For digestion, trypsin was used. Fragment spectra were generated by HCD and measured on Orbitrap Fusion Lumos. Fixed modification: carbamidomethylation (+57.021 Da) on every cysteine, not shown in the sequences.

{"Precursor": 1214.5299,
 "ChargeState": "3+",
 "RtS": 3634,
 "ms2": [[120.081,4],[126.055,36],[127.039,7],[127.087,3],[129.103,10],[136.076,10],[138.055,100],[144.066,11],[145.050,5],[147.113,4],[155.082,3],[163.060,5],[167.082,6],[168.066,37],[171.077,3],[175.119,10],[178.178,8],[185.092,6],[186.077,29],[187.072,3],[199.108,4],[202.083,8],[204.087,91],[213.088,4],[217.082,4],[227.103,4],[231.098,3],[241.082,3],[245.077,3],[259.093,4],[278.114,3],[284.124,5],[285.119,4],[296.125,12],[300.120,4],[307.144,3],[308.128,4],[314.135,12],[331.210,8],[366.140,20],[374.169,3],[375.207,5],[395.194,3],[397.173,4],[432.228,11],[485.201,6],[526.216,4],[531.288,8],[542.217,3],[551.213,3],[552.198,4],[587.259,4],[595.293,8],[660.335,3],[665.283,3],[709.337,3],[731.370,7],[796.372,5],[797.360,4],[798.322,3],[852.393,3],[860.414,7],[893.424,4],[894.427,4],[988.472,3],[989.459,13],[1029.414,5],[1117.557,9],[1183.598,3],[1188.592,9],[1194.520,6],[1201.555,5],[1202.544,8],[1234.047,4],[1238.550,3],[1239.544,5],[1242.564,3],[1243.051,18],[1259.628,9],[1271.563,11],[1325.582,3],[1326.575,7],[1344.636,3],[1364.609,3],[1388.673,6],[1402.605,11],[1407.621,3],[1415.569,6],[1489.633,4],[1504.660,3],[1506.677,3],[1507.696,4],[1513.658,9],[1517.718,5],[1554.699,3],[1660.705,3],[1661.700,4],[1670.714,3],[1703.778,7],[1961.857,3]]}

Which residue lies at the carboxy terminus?
Arginine [R].

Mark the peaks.
175.119 is y1+, 202.083 is b2+, 285.119 is b3-H2O+, 296.125 is PSE-H2O internal, 300.120 is PDS internal, 314.135 is PSE internal, 331.210 is y3+, 395.194 is PPAE internal, 485.201 is PDSGQ internal, 526.216 is PSEPD internal, 531.288 is y5+, 660.335 is y6+, 731.370 is y7+, 852.393 is y16++, 860.414 is y8+, 989.459 is y9+, 1117.557 is y10+, 1188.592 is y11+, 1194.520 is y22++, 1234.047 is y23-H2O++, 1243.051 is y23++, 1259.628 is y12+, 1271.563 is y24++, 1326.575 is y25-H2O++, 1388.673 is y13+, 1407.621 is y27++, 1504.660 is y29-H2O++, 1513.658 is y29++, 1517.718 is y14+, 1661.700 is y32-NH3++, 1703.778 is y16+, 1961.857 is y18+

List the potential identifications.
NSTPSEPDSGQGPPAEEEEGEEEAAKEEAEAQ[Deamidated]GVR
Probability correct: 0.98
Also possible: none found

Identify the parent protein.
Hepatoma-derived growth factor (Hdgf, P51859, Mus musculus), residues 198 to 232.

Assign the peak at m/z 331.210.
The peak at m/z 331.210 is assigned to y3+, which represents the last 3 residues (GVR), charge 1+.

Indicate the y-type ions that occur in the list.
y1, y3, y5, y6, y7, y8, y9, y10, y11, y12, y13, y14, y16, y18, y22, y23, y24, y27 and y29.